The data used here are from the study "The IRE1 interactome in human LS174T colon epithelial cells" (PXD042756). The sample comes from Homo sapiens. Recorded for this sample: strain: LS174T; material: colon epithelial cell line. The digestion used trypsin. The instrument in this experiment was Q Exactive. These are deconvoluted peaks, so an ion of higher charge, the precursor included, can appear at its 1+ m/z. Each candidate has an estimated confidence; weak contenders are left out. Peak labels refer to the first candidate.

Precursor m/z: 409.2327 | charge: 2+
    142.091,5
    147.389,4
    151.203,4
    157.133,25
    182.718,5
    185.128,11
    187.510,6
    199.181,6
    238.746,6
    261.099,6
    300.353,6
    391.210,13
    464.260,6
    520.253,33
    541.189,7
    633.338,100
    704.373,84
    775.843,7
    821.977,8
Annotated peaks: 391.21 (y3+), 520.25 (y4+), 633.34 (y5+), 704.37 (y6+), 185.13 (b2+), 261.10 (y2-NH3+), 157.13 (a2+)
First choice: IALELCR
Match confidence: 99%
Monoisotopic mass: 816.4528 Da
Intensity explained: 79%
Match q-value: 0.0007
Source protein: Serine/threonine-protein kinase/endoribonuclease IRE2 (ERN2, Q76MJ5)
Measured neutral mass: 816.451 Da
Termini: one end was not made by the enzyme